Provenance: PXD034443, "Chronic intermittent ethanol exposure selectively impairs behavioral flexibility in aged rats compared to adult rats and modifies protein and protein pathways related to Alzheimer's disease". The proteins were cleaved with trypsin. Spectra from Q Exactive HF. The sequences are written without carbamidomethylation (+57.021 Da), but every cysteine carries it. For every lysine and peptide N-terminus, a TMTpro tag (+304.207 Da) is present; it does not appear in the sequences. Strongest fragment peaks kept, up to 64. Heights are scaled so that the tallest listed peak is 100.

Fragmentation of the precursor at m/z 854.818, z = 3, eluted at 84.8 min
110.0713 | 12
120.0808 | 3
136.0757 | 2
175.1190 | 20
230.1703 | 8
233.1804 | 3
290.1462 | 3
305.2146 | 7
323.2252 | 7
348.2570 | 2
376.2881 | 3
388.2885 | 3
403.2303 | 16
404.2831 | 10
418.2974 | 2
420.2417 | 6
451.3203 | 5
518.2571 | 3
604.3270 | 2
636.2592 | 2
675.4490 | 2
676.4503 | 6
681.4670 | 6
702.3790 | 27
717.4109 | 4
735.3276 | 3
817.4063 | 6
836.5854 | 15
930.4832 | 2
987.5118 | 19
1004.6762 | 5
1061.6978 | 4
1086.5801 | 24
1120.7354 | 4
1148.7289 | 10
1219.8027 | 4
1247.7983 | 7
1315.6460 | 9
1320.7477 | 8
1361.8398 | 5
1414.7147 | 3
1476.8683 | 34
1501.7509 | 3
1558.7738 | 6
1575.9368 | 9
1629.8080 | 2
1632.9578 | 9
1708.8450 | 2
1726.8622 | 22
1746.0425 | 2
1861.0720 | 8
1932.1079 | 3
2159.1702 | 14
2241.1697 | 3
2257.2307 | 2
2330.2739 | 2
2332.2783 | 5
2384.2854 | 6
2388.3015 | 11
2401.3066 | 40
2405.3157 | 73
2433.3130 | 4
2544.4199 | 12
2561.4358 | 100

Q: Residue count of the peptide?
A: Length: 19 residues.

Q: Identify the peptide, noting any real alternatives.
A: VKPAGSVNDVGLDALDLDR (confidence 99%)

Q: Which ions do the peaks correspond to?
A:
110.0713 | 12 unassigned
120.0808 | 3 unassigned
136.0757 | 2 unassigned
175.1190 | 20 y1
230.1703 | 8 unassigned
233.1804 | 3 unassigned
290.1462 | 3 y2
305.2146 | 7 intact tag
323.2252 | 7 unassigned
348.2570 | 2 unassigned
376.2881 | 3 a1
388.2885 | 3 unassigned
403.2303 | 16 y3
404.2831 | 10 b1
418.2974 | 2 unassigned
420.2417 | 6 unassigned
451.3203 | 5 unassigned
518.2571 | 3 y4
604.3270 | 2 unassigned
636.2592 | 2 unassigned
675.4490 | 2 unassigned
676.4503 | 6 unassigned
681.4670 | 6 unassigned
702.3790 | 27 y6
717.4109 | 4 unassigned
735.3276 | 3 unassigned
817.4063 | 6 y7
836.5854 | 15 b2
930.4832 | 2 y8
987.5118 | 19 y9
1004.6762 | 5 b4
1061.6978 | 4 b5
1086.5801 | 24 y10
1120.7354 | 4 a6
1148.7289 | 10 b6
1219.8027 | 4 a7
1247.7983 | 7 b7
1315.6460 | 9 y12
1320.7477 | 8 unassigned
1361.8398 | 5 b8
1414.7147 | 3 y13
1476.8683 | 34 b9
1501.7509 | 3 y14
1558.7738 | 6 y15
1575.9368 | 9 b10
1629.8080 | 2 y16
1632.9578 | 9 b11
1708.8450 | 2 y17-H2O
1726.8622 | 22 y17
1746.0425 | 2 b12
1861.0720 | 8 b13
1932.1079 | 3 b14
2159.1702 | 14 y18
2241.1697 | 3 unassigned
2257.2307 | 2 unassigned
2330.2739 | 2 unassigned
2332.2783 | 5 unassigned
2384.2854 | 6 unassigned
2388.3015 | 11 unassigned
2401.3066 | 40 unassigned
2405.3157 | 73 unassigned
2433.3130 | 4 unassigned
2544.4199 | 12 unassigned
2561.4358 | 100 unassigned

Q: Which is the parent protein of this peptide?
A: Ena/VASP-like protein (Evl, O08719), residues 368 to 386; the same sequence is also encoded elsewhere (other genes: 1).

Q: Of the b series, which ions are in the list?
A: b1, b2, b4, b5, b6, b7, b8, b9, b10, b11, b12, b13 and b14.

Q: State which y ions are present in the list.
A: y1, y2, y3, y4, y6, y7, y8, y9, y10, y12, y13, y14, y15, y16, y17 and y18.

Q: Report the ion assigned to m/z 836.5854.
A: The peak at m/z 836.5854 is assigned to b2, which represents the first 2 residues (VK), charge 1+.